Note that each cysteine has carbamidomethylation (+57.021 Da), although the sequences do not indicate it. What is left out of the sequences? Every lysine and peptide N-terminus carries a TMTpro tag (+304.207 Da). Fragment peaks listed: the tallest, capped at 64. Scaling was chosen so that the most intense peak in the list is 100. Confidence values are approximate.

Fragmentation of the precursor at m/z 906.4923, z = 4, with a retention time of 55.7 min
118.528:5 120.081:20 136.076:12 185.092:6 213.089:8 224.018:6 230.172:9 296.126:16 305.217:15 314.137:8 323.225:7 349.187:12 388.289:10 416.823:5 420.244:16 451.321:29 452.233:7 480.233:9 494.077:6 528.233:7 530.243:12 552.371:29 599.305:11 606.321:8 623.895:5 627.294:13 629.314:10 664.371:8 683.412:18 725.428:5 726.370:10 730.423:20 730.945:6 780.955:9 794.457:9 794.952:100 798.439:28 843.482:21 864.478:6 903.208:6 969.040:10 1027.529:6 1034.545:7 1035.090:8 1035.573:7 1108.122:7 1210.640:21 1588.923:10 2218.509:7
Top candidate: DIMSIYKEPPPGMFVVPDTVDMTK (prob. 99%)
Calculated monoisotopic mass: 3621.9318 Da
Error: +2.3 ppm
Bond coverage: 13 of 23
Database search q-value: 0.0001
Organism: Mus musculus
Residues the ladder does not order: I2-M3, S4-I5, Y6-K7, P10-G12, F14-V16, P17-V20
Explained peaks: 451.321 (y1+), 552.371 (y2+), 683.412 (y3+), 798.439 (y4+), 1210.640 (y8+), 420.244 (b1+), 664.371 (b3+), 864.478 (b5+), 730.423 (b7++), 794.952 (b8++), 843.482 (b9++), 969.040 (b12++), 1034.545 (b13++), 185.092 (internal PD-CO), 213.089 (internal PD), 296.126 (internal PDT-H2O), 314.137 (internal PDT), 349.187 (internal PPPG), 480.233 (internal PPPGM), 528.233 (internal PDTVD), 530.243 (internal PPGMF), 629.314 (internal PPGMFV), 120.081 (imm(F)), 136.076 (imm(Y)), 305.217 (intact tag)

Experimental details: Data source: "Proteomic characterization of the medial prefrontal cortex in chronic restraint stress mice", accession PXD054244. Material from Mus musculus was analysed. Recorded for this sample: material: medial prefrontal cortex. Digestion of the proteins employed trypsin. Acquisition was done on Orbitrap Fusion Lumos.